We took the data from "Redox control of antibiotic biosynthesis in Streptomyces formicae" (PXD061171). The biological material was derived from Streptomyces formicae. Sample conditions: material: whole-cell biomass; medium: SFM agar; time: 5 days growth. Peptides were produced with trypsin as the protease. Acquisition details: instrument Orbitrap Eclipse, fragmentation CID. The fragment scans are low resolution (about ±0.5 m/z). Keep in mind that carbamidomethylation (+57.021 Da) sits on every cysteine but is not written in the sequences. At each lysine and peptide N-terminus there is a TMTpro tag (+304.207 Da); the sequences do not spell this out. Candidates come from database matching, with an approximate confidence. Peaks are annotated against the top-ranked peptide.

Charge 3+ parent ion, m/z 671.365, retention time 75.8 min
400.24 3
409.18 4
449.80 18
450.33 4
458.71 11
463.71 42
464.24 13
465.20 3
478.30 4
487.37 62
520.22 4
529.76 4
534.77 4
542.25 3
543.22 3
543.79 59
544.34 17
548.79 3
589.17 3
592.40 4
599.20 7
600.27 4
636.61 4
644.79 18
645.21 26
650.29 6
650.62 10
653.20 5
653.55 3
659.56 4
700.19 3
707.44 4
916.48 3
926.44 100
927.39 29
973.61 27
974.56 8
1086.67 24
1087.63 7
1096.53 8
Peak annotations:
mz,ion
542.25,y4
599.20,y5 +G
700.19,y6 +T
926.44,y8 +PE
463.71,y8++
520.22,y9++ +I
1096.53,y10 +G
548.79,y10++
659.56,b3 +ILQ
916.48,b6 +GTV
458.71,b6++
973.61,b7 +G
487.37,b7++
1086.67,b8 +I
543.79,b8++
592.40,b9++ +P
707.44,b11++ +ET
927.39,y8 M+1
974.56,b7 M+1
1087.63,b8 M+1
Best candidate: ILQGTVGIPETGGM(ox)YR
P(correct): 85%
PTMs: oxidation on M14
Formula: C82[13C]7H147N21[15N]2O27S
Calculated mass: 2011.0733 Da
Backbone bonds with an ion: 8 of 15
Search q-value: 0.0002
From protein: Uncharacterized protein (KY5_6639c, A0A291QJF8)
Taxon: Streptomyces formicae
Observed mass: 2011.073 Da
Order not shown by the fragments: I1-Q3, G4-V6, G13-R16